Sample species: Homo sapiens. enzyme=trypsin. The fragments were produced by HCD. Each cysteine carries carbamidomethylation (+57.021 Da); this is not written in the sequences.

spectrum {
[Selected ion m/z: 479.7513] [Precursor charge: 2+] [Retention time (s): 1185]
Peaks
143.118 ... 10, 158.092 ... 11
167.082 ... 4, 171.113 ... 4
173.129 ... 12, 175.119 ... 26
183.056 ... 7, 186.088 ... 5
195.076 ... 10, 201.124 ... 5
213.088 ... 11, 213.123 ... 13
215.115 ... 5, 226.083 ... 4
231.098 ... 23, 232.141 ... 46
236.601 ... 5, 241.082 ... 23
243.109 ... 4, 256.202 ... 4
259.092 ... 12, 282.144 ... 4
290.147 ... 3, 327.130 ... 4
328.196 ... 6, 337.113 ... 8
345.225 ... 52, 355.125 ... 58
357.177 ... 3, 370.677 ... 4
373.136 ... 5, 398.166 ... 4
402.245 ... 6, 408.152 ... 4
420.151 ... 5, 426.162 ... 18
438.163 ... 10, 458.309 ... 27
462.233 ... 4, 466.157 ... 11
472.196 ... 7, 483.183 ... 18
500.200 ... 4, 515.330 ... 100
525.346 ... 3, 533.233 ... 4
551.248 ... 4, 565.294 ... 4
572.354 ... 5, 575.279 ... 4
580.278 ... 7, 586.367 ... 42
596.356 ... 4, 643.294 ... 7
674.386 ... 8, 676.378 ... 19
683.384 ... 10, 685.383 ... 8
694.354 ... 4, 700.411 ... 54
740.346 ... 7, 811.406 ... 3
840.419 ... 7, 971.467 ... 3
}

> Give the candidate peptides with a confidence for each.
Q(deam)ENAGLLGR
Est. probability: 99%

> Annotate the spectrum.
[(143.118, "internal GL-CO"), (158.092, "y1-NH3"), (171.113, "internal GL"), (175.119, "y1"), (186.088, "internal NA"), (215.115, "y2-NH3"), (231.098, "a2"), (232.141, "y2"), (241.082, "b2-H2O"), (243.109, "internal NAG"), (259.092, "b2"), (328.196, "y3-NH3"), (345.225, "y3"), (355.125, "b3-H2O"), (373.136, "b3"), (426.162, "b4-H2O"), (458.309, "y4"), (483.183, "b5-H2O"), (515.330, "y5"), (586.367, "y6"), (683.384, "y7-NH3"), (700.411, "y7")]

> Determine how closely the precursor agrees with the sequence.
Error +0.1 ppm vs. calculated m/z 479.7513.

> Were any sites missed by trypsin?
Zero.

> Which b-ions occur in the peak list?
b2 and b3.

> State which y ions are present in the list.
y1, y2, y3, y4, y5, y6 and y7.